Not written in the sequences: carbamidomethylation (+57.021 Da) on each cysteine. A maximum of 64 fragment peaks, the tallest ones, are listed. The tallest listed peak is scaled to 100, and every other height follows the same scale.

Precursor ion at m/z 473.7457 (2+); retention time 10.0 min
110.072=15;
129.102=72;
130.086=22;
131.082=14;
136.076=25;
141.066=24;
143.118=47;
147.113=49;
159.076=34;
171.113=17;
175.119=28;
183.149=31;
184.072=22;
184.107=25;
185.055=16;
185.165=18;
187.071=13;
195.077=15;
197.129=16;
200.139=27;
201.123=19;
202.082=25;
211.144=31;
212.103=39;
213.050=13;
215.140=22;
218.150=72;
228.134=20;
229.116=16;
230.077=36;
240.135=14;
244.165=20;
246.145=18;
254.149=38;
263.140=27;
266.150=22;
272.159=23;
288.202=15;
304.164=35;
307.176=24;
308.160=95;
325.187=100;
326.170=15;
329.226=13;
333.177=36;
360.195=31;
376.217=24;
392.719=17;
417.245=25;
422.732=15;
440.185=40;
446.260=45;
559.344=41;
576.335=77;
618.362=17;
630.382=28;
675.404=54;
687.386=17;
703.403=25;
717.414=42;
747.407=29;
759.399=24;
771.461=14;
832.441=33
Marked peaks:
147.11  y1
218.15  y2
333.18  y3
446.26  y4
559.34  y5
630.38  y6
717.41  y7
832.44  y8
230.08  b2
129.10  y1-H2O
130.09  y1-NH3
200.14  y2-H2O
201.12  y2-NH3
213.05  b2-NH3
202.08  a2
254.15  int SAL-H2O
272.16  int SAL
Top hit: NDSALLDAK
Assignment confidence: near certain, 99%
Mass error: +0.1 ppm
Intensity explained: 32%
Cleavages seen: 8 of 8
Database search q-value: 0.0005
Cleavage: one end was not made by the enzyme
Order not fixed by the main ion series: none

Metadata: In terms of species, the sample is from Saccharomyces cerevisiae. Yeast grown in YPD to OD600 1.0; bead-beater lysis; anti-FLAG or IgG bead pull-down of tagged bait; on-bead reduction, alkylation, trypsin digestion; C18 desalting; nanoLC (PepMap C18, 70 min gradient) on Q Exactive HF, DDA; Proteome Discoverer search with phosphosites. Conditions of this sample: material: affinity-purified protein complexes from cell lysate; medium: YPD rich medium; time: grown to OD600 1.0; extract: anti-FLAG or IgG bead affinity purification, on-bead trypsin digest. Proteins were digested with trypsin. The measurements used Q Exactive HF as the mass spectrometer and HCD for fragmentation.